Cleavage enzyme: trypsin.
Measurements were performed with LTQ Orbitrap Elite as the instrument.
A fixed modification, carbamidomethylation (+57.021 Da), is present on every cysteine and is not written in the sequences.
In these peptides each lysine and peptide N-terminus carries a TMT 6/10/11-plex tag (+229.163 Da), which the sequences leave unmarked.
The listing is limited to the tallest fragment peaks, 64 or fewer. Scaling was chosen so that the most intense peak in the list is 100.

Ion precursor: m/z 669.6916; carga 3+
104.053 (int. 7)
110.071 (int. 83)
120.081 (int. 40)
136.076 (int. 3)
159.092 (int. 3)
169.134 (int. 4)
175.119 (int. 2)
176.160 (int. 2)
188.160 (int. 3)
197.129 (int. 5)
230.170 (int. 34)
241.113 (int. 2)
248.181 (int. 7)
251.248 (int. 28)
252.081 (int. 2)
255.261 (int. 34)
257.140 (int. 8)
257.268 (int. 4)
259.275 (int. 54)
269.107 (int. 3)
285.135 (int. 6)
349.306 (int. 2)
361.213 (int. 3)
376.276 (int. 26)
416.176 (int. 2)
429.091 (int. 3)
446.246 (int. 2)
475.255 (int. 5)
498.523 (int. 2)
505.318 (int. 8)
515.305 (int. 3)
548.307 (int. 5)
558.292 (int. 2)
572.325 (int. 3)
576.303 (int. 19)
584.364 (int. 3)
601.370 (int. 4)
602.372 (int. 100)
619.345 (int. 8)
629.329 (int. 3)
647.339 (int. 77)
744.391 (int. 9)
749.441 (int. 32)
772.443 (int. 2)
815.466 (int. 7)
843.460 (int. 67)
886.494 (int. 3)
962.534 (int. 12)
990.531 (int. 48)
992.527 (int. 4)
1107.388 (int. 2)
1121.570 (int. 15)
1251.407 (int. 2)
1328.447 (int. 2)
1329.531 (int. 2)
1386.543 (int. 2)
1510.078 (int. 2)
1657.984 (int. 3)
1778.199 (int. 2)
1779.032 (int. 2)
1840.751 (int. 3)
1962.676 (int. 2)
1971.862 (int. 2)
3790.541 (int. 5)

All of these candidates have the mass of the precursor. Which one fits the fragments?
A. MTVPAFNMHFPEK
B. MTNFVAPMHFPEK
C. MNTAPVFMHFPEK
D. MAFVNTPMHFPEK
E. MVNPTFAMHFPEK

MNTAPVFMHFPEK, labeled C.

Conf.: confident, 99%
Fragment assignments: [(376.276, "y1"), (505.318, "y2"), (602.372, "y3"), (749.441, "y4"), (886.494, "y5"), (361.213, "b1"), (475.255, "b2"), (576.303, "b3"), (647.339, "b4"), (744.391, "b5"), (843.460, "b6"), (990.531, "b7"), (1121.570, "b8"), (584.364, "y3-H2O"), (558.292, "b3-H2O"), (629.329, "b4-H2O"), (548.307, "a3"), (619.345, "a4"), (815.466, "a6"), (962.534, "a7"), (169.134, "int. PV-CO"), (197.129, "int. PV"), (241.113, "int. MH-CO"), (257.140, "int. HF-CO"), (269.107, "int. MH"), (285.135, "int. HF"), (416.176, "int. FMH"), (104.053, "imm. M"), (110.071, "imm. H"), (120.081, "imm. F"), (230.170, "tag ion")]